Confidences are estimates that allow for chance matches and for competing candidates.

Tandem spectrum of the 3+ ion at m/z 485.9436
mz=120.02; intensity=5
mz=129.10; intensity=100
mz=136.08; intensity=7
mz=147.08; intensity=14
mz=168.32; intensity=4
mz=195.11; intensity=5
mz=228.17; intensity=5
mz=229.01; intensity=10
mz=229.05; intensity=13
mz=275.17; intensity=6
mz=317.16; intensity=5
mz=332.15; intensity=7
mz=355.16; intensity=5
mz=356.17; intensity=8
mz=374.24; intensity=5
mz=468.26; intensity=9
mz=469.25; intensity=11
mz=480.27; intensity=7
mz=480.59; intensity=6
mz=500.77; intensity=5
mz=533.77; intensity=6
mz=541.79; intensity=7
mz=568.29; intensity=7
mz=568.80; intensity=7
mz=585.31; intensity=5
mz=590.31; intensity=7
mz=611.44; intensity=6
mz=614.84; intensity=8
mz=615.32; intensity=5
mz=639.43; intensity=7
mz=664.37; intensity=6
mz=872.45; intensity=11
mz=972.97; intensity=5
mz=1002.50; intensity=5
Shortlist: {"KVDLKGPQTDVKGA": 0.99}
Elemental formula: C63H110N18O21
Calculated mass: 1454.8093 Da
Precursor error: -0.2 ppm
Matched intensity: 25%
Bond coverage: 8 of 13
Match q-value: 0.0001
From protein: Protein AHNAK2 (AHNAK2, Q8IVF2)
Species: Homo sapiens
Residues the ladder does not order: D3-L4, G6-Q8, T9-D10, G13-A14
Peak identities:
147.08: y2
872.45: y9
614.84: y12 2+
480.27: parent-NH3 3+
541.79: b10 2+
590.31: y6
275.17: y3
664.37: y13 2+
500.77: y10 2+
374.24: y4
228.17: b2

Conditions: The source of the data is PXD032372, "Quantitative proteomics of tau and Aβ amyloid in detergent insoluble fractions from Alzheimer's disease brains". The sample under study is from Homo sapiens. Experimental condition: material: frontal cortex; clinical group: Alzheimer's disease. The digestion used Lys-N. Mass spectrometer Orbitrap Eclipse, fragmentation HCD.